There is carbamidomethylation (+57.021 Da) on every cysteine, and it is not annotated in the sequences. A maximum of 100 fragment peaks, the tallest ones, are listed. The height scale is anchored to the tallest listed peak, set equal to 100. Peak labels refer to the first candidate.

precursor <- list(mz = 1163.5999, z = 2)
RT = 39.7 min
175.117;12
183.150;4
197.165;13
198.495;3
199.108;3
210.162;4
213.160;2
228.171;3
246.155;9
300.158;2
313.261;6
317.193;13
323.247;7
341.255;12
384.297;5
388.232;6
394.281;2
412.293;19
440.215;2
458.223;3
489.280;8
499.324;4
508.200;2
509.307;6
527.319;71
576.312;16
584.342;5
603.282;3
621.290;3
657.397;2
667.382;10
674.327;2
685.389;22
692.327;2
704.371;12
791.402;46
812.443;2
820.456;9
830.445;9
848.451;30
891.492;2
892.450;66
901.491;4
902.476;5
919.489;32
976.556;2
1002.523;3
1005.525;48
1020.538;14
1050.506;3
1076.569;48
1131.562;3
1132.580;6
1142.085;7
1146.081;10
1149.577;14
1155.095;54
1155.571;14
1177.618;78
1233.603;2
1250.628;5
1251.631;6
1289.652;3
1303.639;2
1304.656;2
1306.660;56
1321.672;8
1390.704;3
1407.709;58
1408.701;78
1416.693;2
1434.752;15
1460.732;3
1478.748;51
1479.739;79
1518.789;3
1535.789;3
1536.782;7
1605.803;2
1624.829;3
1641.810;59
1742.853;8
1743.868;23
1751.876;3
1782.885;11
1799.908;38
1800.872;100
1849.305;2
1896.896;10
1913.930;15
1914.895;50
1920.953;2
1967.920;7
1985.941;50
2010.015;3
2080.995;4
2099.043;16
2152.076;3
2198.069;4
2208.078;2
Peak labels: 175.12 y1 +R, 246.16 y2 +A, 317.19 y3 +A, 388.23 y4 +A, 489.28 y5 +T, 576.31 y6 +S, 704.37 y7 +Q, 791.40 y8 +S, 892.45 y9 +T, 1005.53 y10 +L, 1076.57 y11 +A, 1177.62 y12 +T, 1306.66 y13 +E, 1407.71 y14 +T, 1478.75 y15 +A, 1641.81 y16 +Y, 1742.85 y17 +T, 1914.90 y19 +DG, 1985.94 y20 +A, 2099.04 y21 +L, 228.17 b2 +KV, 341.26 b3 +L, 412.29 b4 +A, 527.32 b5 +D, 584.34 b6 +G, 685.39 b7 +T, 848.45 b8 +Y, 919.49 b9 +A, 1020.54 b10 +T, 1149.58 b11 +E, 1250.63 b12 +T, 1321.67 b13 +A, 1434.75 b14 +L, 1535.79 b15 +T, 2010.02 b20, 2152.08 b22 +AA, 1460.73 y15-H2O, 1896.90 y19-H2O, 1967.92 y20-H2O, 2081.00 y21-H2O, 210.16 b2-H2O, 323.25 b3-H2O, 394.28 b4-H2O, 509.31 b5-H2O, 667.38 b7-H2O, 830.45 b8-H2O, 1002.52 b10-H2O, 1131.56 b11-H2O, 1233.60 b12-NH3, 1605.80 b16-NH3, 1920.95 b19-H2O, 313.26 a3, 384.30 a4, 499.32 a5, 657.40 a7, 820.46 a8, 891.49 a9, 1155.10 precursor-NH3++, 213.16 VL internal, 300.16 LAD internal, 1251.63 b12 M+1, 1408.70 y14 M+1, 1479.74 y15 M+1
Candidates, best first:
#1 KVLADGTYATETALTSQSTAAAR	0.99
Formula: C98H164N28O37; Calculated mass: 2325.1812 Da; Mass error: +1.7 ppm; Explained intensity: 80%; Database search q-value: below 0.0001; Source protein: Coatomer subunit beta (SMACR_07343, A0A8S8ZH61); Position in protein: 519-541; Protein's organism: Sordaria macrospora; Measured neutral mass: 2325.185 Da; Order not shown by the fragments: K1-V2

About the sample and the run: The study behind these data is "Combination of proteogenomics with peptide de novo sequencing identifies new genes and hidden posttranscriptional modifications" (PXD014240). Organism: Sordaria macrospora. Sample conditions: strain: R19027 (wild type); genotype: wild type; genome: PRJNA391581; material: mycelium; time: 7 days; medium: BMM liquid medium; method: trypsin digestion, pH 8. Enzymatic digestion was performed using trypsin.